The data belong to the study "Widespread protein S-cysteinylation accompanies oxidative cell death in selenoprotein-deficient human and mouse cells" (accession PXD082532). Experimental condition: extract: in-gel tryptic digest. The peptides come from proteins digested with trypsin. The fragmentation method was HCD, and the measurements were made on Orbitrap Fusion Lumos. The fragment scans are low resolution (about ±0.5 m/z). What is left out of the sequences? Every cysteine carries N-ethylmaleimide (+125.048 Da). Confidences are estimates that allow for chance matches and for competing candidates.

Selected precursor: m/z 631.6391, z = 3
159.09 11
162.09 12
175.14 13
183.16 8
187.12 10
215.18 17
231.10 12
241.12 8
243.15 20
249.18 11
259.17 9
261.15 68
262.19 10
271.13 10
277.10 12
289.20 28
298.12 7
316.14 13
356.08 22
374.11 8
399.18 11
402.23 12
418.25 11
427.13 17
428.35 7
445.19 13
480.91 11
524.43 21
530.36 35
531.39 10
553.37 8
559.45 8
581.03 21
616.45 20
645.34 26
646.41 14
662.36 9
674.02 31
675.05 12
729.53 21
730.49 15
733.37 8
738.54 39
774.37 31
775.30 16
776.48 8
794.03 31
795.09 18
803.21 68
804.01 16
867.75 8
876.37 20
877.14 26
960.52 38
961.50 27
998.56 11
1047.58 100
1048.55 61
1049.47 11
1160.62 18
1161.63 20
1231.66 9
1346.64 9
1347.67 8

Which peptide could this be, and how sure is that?
- [+42.0106]-VFEEDALSWEDKLNR (0.85)

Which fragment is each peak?
159.09 Imm-W, 175.14 y1, 261.15 a2, 271.13 b2-H2O or y2-H2O, 289.20 y2 or b2, 402.23 y3, 418.25 b3, 480.91 y7++, 524.43 y8++, 530.36 y4, 531.39 y4 isotope, 581.03 y9++, 616.45 y10++, 645.34 y5, 646.41 y5 isotope, 662.36 b5, 674.02 y11++, 729.53 y12-H2O++, 733.37 b6, 738.54 y12++, 774.37 y6, 775.30 y6 isotope, 794.03 b13-H2O++ or y13-H2O++, 803.21 y13++ or b13++, 876.37 y14++, 960.52 y7, 961.50 y7 isotope, 1047.58 y8, 1048.55 y8 isotope, 1160.62 y9, 1231.66 y10, 1346.64 y11, 1347.67 y11 isotope

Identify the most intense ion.
m/z 1047.58: y8, the last 8 residues (SWEDKLNR), charge 1+.